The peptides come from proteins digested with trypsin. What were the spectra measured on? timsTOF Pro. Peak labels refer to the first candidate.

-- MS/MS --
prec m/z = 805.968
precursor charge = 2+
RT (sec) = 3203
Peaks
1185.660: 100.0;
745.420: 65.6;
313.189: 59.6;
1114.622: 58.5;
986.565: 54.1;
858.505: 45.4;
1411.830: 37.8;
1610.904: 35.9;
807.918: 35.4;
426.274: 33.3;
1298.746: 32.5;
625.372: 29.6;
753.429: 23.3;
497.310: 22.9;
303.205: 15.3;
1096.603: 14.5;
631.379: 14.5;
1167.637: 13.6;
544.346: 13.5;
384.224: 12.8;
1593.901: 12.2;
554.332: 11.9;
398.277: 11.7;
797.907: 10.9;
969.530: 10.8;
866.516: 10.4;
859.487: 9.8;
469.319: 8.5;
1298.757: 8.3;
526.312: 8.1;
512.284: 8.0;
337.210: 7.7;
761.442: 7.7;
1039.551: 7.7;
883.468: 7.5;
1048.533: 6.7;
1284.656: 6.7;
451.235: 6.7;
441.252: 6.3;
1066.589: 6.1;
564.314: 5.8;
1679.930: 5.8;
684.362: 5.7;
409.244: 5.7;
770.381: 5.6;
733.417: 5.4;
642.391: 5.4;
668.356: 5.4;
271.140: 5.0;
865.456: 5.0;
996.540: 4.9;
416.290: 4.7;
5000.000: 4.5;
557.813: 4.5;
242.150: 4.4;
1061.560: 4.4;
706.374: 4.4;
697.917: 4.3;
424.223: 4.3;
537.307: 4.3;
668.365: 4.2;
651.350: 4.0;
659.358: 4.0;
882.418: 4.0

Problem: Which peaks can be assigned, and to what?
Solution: {"y3": 303.205, "y4": 416.290, "y5": 544.346, "y6": 631.379, "y7": 745.420, "y8": 858.505, "y9": 986.565, "y10": 1114.622, "y10++": 557.813, "y11": 1185.660, "y12": 1298.746, "y13": 1411.830, "b3": 313.189, "b4": 426.274, "b5": 497.310, "b6": 625.372, "b7": 753.429, "b8": 866.516, "y4-H2O": 398.277, "y9-NH3": 969.530, "y10-H2O": 1096.603, "y11-H2O": 1167.637, "y14-H2O++": 761.442, "b4-NH3": 409.244, "internal QL": 242.150}

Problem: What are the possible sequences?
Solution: AQLIAQQINSQLGVK (prob. 0.99)

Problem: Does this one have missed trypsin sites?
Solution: Zero missed sites.

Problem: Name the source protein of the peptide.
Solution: K Homology domain-containing protein (EDS130_LOCUS10790, A0A814B3E8, Adineta ricciae), residues 100 to 114 (other genes whose proteins hold it: 5).

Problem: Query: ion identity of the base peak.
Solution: m/z 1185.660 is due to y11, that is, the last 11 residues (AQQINSQLGVK), charge 1+.

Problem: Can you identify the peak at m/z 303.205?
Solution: m/z: 303.205 | Ion: y3 | Description: the last 3 residues (GVK), charge 1+